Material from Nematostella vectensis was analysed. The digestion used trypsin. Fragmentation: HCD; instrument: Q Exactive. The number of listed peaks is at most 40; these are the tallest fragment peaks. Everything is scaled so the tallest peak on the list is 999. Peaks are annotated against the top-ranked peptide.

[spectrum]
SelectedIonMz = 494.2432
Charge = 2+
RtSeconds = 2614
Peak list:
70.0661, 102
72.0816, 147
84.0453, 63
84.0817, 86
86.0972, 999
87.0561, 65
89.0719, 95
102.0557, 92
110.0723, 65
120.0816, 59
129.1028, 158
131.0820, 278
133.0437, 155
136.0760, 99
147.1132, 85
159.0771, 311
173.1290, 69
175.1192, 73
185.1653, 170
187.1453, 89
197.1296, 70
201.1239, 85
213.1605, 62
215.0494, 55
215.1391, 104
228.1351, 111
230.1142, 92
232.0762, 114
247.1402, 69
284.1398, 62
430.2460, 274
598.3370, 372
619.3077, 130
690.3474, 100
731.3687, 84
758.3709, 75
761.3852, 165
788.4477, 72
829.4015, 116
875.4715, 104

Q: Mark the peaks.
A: 70.0661 immonium P, 84.0817 immonium K-NH3, 129.1028 y1-H2O, 131.0820 a2, 133.0437 immonium C(cam), 147.1132 y1, 159.0771 b2, 230.1142 b3, 430.2460 y3, 598.3370 y5, 758.3709 y6, 829.4015 y7

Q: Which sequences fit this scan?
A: {"SAAC[+57.0215]PAPWK": 0.99}

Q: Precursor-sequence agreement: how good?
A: Theoretical m/z 494.2395; mass error +7.5 ppm.

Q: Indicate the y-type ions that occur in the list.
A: y1, y3, y5, y6 and y7.

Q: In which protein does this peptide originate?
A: WAP domain-containing protein (NEMVEDRAFT_v1g113727, A7SCV5), residues 276 to 284.

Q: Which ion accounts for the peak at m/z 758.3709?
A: The annotation at m/z 758.3709 is y6, which stands for the last 6 residues (CPAPWK), charge 1+.